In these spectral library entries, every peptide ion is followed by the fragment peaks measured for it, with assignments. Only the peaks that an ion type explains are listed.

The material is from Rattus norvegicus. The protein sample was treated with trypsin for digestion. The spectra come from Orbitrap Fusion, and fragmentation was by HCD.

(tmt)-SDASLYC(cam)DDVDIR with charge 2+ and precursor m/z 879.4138
1) (133.0430,18) = Imm-C(cam)
2) (136.0756,95) = Imm-Y
3) (157.1084,12) = y1-H2O
4) (158.0924,69) = y1-NH3
5) (175.1189,355) = y1
6) (187.1077,20) = int(DV-CO)
7) (201.1234,68) = int(SL)
8) (215.1026,12) = int(DV)
9) (230.1702,199) = intact tag
10) (256.0929,15) = int(DAS-H2O)
11) (270.1926,15) = y2-H2O
12) (271.1765,109) = y2-NH3
13) (274.1034,14) = int(DAS)
14) (276.0650,39) = int(C(cam)D)
15) (288.2030,999) = y2
16) (317.2026,54) = b1
17) (324.1014,29) = int(YC(cam))
18) (330.1298,31) = int(DDV)
19) (386.2039,26) = y3-NH3
20) (391.0921,97) = int(C(cam)DD)
21) (403.2303,23) = y3
22) (414.2196,13) = b2-H2O
23) (432.2296,303) = b2
24) (439.1284,19) = int(YC(cam)D)
25) (475.2715,30) = a3
26) (502.2986,74) = y4
27) (503.2668,118) = b3
28) (554.1557,31) = int(YC(cam)DD)
29) (562.3041,81) = a4
30) (572.2885,62) = b4-H2O
31) (590.2990,260) = b4
32) (617.3254,67) = y5
33) (675.3882,89) = a5
34) (685.3724,43) = b5-H2O
35) (703.3830,163) = b5
36) (838.4514,34) = a6
37) (866.4460,73) = b6
38) (1055.4468,17) = y8
39) (1141.5024,23) = b8
40) (1168.5303,13) = y9
41) (1255.5596,11) = y10
42) (1256.5295,57) = b9
43) (1326.5973,32) = y11
44) (1470.6223,14) = b11
Match confidence: confident

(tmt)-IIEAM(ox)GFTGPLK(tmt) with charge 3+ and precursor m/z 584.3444
1) (120.0806,631) = Imm-F
2) (155.0813,56) = int(GP)
3) (205.0640,40) = int(M(ox)G)
4) (230.1701,480) = intact tag
5) (231.1127,33) = int(FT-H2O)
6) (249.1232,51) = int(FT)
7) (288.1342,84) = int(GFT-H2O)
8) (293.7100,270) = y3²⁺
9) (306.1448,62) = int(GFT)
10) (315.2594,141) = a1
11) (343.2545,330) = b1
12) (376.2762,862) = y1
13) (428.3438,53) = a2
14) (456.3388,282) = b2
15) (489.3601,499) = y2
16) (557.3866,77) = a3
17) (586.4132,636) = y3
18) (628.4234,76) = a4
19) (638.4083,119) = b4-H2O
20) (643.4346,638) = y4
21) (656.4186,999) = b4
22) (726.4712,31) = y5-H2O
23) (739.4554,191) = b5-CH4SO
24) (744.4821,370) = y5
25) (796.4771,301) = b6-CH4SO
26) (803.4537,226) = b5
27) (860.4752,368) = b6
28) (943.5455,51) = b7-CH4SO
29) (948.5719,37) = y7
30) (979.5484,36) = a7
31) (1007.5435,30) = b7
Match confidence: confident

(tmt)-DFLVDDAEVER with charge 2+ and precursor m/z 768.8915
1) (120.0807,194) = Imm-F
2) (158.0923,171) = y1-NH3
3) (159.0764,90) = int(DA-CO)
4) (173.0920,61) = int(AE-CO)
5) (175.1189,927) = y1
6) (187.0713,83) = int(DA)
7) (201.0870,165) = int(AE)
8) (201.1233,170) = int(EV-CO)
9) (229.1183,125) = int(EV)
10) (230.1702,495) = intact tag
11) (231.0612,76) = int(DD)
12) (233.1648,151) = int(FL-CO)
13) (261.1599,95) = int(FL)
14) (287.1351,192) = y2-NH3
15) (300.1555,63) = int(AEV)
16) (302.0984,120) = int(DDA)
17) (304.1618,138) = y2
18) (316.1141,153) = int(DAE)
19) (330.1298,129) = int(VDD)
20) (345.1976,999) = b1
21) (386.2039,116) = y3-NH3
22) (401.1672,53) = int(VDDA)
23) (403.2303,364) = y3
24) (415.1827,46) = int(DAEV)
25) (431.1411,149) = int(DDAE)
26) (464.2713,440) = a2
27) (492.2663,715) = b2
28) (532.2729,50) = y4
29) (577.3557,243) = a3
30) (603.3101,917) = y5
31) (605.3503,853) = b3
32) (676.4240,54) = a4
33) (704.4188,234) = b4
34) (718.3370,467) = y6
35) (819.4456,316) = b5
36) (833.3641,80) = y7
37) (932.4318,107) = y8
38) (934.4725,765) = b6
39) (1005.5092,185) = b7
40) (1045.5154,96) = y9
41) (1106.5570,61) = a8
42) (1134.5522,177) = b8
43) (1192.5845,238) = y10
Match confidence: confident

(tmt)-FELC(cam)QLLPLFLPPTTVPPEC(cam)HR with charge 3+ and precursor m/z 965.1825
1) (120.0808,70) = Imm-F
2) (133.0431,50) = Imm-C(cam)
3) (175.1191,104) = y1
4) (183.1494,360) = int(LP-CO)
5) (211.1443,303) = int(LP)
6) (230.1705,62) = intact tag
7) (282.1453,105) = int(PTT-H2O)
8) (289.0970,58) = int(C(cam)Q)
9) (296.1610,56) = int(PPT)
10) (300.1560,40) = int(PTT)
11) (312.1784,47) = y2
12) (358.2134,154) = int(PLF)
13) (377.2400,77) = b1
14) (397.2091,85) = int(PPTT)
15) (398.1829,85) = y6²⁺
16) (472.2093,113) = y3
17) (478.2883,37) = a2
18) (484.1868,37) = int(PPEC(cam))
19) (496.2776,54) = int(PPTTV)
20) (506.2825,357) = b2
21) (591.3723,49) = a3
22) (619.3669,406) = b3
23) (621.2462,84) = int(PPEC(cam)H)
24) (645.8181,58) = y11²⁺
25) (681.2787,51) = y5-NH3
26) (698.3052,101) = y5
27) (751.4026,97) = a4
28) (778.3314,272) = y6-NH3
29) (779.3975,326) = b4
30) (795.3577,685) = y6
31) (879.4613,202) = a5
32) (894.4262,73) = y7
33) (907.4561,999) = b5
34) (992.5457,158) = a6
35) (995.4738,81) = y8
36) (1020.5399,741) = b6
37) (1096.5214,77) = y9
38) (1105.6292,57) = a7
39) (1133.6240,435) = b7
40) (1193.5739,199) = y10
41) (1273.6039,47) = y11-NH3
42) (1290.6268,433) = y11
Match confidence: confident